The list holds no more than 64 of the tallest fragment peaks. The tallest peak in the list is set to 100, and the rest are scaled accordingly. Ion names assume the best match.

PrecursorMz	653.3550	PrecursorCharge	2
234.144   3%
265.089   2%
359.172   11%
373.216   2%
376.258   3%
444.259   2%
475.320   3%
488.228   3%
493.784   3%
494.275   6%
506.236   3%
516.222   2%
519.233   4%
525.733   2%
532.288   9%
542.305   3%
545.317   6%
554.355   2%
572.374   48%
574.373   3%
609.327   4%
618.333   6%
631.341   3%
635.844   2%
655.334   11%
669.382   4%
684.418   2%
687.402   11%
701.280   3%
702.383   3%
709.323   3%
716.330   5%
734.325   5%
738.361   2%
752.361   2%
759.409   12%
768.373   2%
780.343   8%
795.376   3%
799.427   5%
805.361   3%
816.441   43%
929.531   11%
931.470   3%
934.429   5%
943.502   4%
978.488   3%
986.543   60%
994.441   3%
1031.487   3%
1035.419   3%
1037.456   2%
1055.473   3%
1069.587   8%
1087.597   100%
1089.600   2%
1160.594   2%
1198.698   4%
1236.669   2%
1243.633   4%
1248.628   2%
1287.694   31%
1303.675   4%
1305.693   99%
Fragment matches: 376.258 = y3+ +TKK; 475.320 = y4+ +V; 572.374 = y5+ +P; 687.402 = y6+ +D; 816.441 = y7+ +E; 929.531 = y8+ +I; 986.543 = y9+ +G; 493.784 = y9++; 1087.597 = y10+ +T; 734.325 = b7+; 1031.487 = b10+ +PVT; 554.355 = y5-H2O+; 669.382 = y6-H2O+; 799.427 = y7-NH3+; 1069.587 = y10-H2O+; 609.327 = y11-NH3++; 359.172 = b4-H2O+; 716.330 = b7-H2O+; 1305.693 = precursor+
Rank 1: AFTGIEDPVTKK
Posterior probability: 99%
Protein match: Envoplakin (EVPL, Q92817)
Residues: 1902-1913
Species: Homo sapiens

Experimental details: The biological source of the sample is Homo sapiens. Recorded for this sample: material: esophageal biopsy. The peptides result from digestion with trypsin. What were the spectra measured on? timsTOF Pro 2.